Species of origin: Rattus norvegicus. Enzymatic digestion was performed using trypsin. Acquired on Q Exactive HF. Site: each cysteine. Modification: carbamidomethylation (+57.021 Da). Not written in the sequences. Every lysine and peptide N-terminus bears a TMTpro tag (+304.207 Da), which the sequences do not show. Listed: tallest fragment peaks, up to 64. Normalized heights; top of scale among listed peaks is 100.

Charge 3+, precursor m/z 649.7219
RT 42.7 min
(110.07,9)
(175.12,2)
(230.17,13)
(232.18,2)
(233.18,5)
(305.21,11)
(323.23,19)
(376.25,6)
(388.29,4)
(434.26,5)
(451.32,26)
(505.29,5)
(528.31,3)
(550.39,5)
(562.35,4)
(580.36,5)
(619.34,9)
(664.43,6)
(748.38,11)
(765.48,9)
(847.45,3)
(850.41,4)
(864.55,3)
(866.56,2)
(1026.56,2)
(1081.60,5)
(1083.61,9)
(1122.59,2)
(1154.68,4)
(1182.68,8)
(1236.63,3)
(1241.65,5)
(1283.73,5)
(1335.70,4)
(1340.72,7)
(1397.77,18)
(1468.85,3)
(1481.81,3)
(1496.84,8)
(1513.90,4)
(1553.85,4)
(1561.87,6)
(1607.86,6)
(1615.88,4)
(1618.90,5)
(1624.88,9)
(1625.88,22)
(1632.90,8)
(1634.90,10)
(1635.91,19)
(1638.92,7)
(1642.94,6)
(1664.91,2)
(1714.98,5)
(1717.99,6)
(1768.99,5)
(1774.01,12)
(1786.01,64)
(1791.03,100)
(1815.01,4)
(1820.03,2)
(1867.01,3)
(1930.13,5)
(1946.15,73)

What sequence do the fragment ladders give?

With m/z 649.7219 and charge 3+, the precursor has a neutral mass of 1946.144 Da.

In the y series, reading runs from the C-terminus and begins at water plus a proton (19.018):
y1 451.32: +432.30 = K(+304.21)
y2 550.39: +99.07 = V
y3 664.43: +114.04 = N
y4 765.48: +101.05 = T
y5 864.55: +99.07 = V
y7 1081.60: +217.05 = tentatively C(+57.02) + G, order unknown
y8 1513.90: +432.30 = K(+304.21)
Last y ion to whole peptide (MH+): 433.25 = E with the terminal +304.21

Starting from a proton (1.007), the b series reads from the N-terminus:
b1 434.26: +433.25 = E with the terminal +304.21
b2 866.56: +432.30 = K(+304.21)
b4 1083.61: +217.05 = tentatively C(+57.02) + G, order unknown
b5 1182.68: +99.07 = V
b6 1283.73: +101.05 = T
b7 1397.77: +114.04 = N
b8 1496.84: +99.07 = V
Delta mass, final b ion to full peptide (MH+ minus water): 432.30 = K(+304.21)

The steps fix EK<gap 217.05>VTNVK, where a mass stands for residues that they leave open.

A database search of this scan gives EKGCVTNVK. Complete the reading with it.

GC[Carbamidomethyl] weighs 217.052, for the gap of 217.05.
Peptide mass: 1946.144 Da (calculated).

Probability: 99%
Labelled peaks: 451.32 = y1+; 1397.77 = b7+; 305.21 = cleaved tag; 1083.61 = b4+; 765.48 = y4+; 1182.68 = b5+; 1496.84 = b8+; 664.43 = y3+; 1283.73 = b6+; 1081.60 = y7+; 434.26 = b1+; 550.39 = y2+; 1154.68 = a5+; 1513.90 = y8+; 1468.85 = a8+; 864.55 = y5+; 866.56 = b2+